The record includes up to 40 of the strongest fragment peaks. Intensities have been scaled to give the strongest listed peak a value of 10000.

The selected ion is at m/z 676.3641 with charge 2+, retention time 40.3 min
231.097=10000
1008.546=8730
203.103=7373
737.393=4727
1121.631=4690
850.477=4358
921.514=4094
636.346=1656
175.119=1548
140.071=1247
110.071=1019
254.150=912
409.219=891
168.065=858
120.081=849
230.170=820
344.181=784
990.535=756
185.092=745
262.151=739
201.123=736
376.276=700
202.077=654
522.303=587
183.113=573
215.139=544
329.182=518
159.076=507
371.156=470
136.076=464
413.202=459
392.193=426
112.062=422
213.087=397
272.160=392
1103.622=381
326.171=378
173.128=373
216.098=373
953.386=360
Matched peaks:
- 175.119: y1 +R
- 262.151: y2 +S
- 409.219: y3 +F
- 522.303: y4 +L
- 636.346: y5 +N
- 737.393: y6 +T
- 850.477: y7 +L
- 921.514: y8 +A
- 1008.546: y9 +S
- 1121.631: y10 +L
- 231.097: b2 +TE
- 344.181: b3 +L
- 392.193: y3-NH3
- 990.535: y9-H2O
- 1103.622: y10-H2O
- 213.087: b2-H2O
- 326.171: b3-H2O
- 413.202: b4-H2O
- 203.103: a2
- 159.076: internal SA
- 173.128: internal LS-CO
- 183.113: internal LS-H2O
- 201.123: internal LS
- 215.139: internal LT
- 216.098: internal TN
- 254.150: internal LSA-H2O
- 272.160: internal LSA
- 329.182: internal LTN
- 120.081: F immonium
Best candidate: TELSALTNLFSR
Assignment confidence: 99%
Mods: none
Chemical formula: C59H98N16O20
Calculated mass: 1350.7143 Da
Cleavages seen: 10 of 11
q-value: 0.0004

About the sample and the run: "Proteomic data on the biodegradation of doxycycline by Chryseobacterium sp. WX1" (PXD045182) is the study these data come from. Taxonomy: Chryseobacterium sp. P567. The sample: strain: WX1; material: cells; time: 24 h; medium: doxycycline degradation medium. Digested with trypsin. Mass spectrometer Orbitrap Exploris 480, fragmentation HCD.